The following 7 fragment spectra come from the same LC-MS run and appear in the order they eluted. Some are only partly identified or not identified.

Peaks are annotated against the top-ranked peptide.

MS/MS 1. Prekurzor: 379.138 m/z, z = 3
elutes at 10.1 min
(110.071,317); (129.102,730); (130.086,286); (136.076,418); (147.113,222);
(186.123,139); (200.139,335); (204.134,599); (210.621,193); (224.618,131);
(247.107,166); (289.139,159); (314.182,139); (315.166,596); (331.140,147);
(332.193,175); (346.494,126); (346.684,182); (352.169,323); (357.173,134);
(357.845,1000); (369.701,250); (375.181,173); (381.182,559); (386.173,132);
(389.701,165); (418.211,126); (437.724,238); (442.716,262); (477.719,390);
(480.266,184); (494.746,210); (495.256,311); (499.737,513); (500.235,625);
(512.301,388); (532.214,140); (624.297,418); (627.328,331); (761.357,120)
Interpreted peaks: -
Ranking: no confident match

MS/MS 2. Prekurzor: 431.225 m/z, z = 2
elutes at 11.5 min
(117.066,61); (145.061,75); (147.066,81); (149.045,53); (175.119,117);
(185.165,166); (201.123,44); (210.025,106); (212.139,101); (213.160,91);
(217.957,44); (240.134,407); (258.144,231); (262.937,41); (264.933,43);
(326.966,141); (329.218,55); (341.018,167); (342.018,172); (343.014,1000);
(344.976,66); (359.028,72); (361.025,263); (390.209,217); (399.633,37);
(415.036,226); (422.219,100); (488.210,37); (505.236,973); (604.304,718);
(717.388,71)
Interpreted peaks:
- 175.12: y_1 +R
- 390.21: y_3 +SQ
- 505.24: y_4 +D
- 604.30: y_5 +V
- 717.39: y_6 +L
- 145.06: b_2 +GS
- 258.14: b_3 +L
- 488.21: y_4-NH3
- 240.13: b_3-H2O
- 117.07: a_2
- 422.22: parent-H2O 2+
- 185.17: int LV-CO
- 201.12: int SL
- 213.16: int LV
Ranking:
1. GSLVDSQR 0.90
Explained intensity: 55%

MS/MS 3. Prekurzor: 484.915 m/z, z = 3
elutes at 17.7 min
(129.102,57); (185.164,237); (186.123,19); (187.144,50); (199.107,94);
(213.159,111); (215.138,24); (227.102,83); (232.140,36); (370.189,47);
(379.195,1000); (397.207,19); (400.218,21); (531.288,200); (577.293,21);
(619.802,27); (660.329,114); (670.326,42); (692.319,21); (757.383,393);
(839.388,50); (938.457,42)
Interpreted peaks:
- 577.29: y_5
- 692.32: y_6 +D
- 839.39: y_7 +F
- 938.46: y_8 +V
- 619.80: y_11 2+ +DGK
- 670.33: y_12 2+ +T
- 215.14: b_2 +LT
- 187.14: a_2
Ranking:
1. LTDGKVFDSSVER 0.90
Explained intensity: 10%

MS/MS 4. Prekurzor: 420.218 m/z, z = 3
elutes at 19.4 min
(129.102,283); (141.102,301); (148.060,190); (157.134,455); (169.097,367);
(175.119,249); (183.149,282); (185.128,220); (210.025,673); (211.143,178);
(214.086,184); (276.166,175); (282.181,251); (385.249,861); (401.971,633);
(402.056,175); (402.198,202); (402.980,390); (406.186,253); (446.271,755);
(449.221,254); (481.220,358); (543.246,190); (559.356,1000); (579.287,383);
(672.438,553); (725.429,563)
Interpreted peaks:
- 175.12: y_1 +R
- 406.19: y_3 +AC(cam)
- 543.25: y_4 +H
- 481.22: y_8 2+
- 185.13: b_2 +AL
- 449.22: y_8-CH4SO 2+
- 157.13: a_2
Ranking:
1. ALLSM(ox)AIHAC(cam)R 0.90
Explained intensity: 19%

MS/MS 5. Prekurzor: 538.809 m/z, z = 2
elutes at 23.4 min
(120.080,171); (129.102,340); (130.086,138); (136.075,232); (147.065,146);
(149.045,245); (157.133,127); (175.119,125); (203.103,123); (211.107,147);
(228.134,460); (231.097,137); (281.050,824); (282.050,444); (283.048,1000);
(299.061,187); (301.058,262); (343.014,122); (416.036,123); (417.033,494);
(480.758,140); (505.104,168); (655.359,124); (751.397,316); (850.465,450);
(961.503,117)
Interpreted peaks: -
Ranking: unassigned

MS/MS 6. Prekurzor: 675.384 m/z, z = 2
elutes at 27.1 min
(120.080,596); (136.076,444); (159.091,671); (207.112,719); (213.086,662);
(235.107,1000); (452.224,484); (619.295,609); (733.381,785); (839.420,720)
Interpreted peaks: -
Ranking: no reliable match

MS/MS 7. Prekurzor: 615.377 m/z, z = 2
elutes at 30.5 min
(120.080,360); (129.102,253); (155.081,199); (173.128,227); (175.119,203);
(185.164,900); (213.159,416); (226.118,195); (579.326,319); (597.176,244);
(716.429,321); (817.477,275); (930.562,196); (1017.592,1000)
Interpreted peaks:
- 175.12: y_1 +R
- 817.48: y_7
- 930.56: y_8 +L
- 1017.59: y_9 +S
- 213.16: b_2 +VL
- 185.16: a_2
Ranking:
1. VLSLLSSLLER 0.90
Explained intensity: 59%

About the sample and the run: Sample conditions: material: biological traces on historical clothing; extract: SDS-PAGE single band, trypsin digest. Proteins were digested with trypsin. What were the spectra measured on? Orbitrap Astral.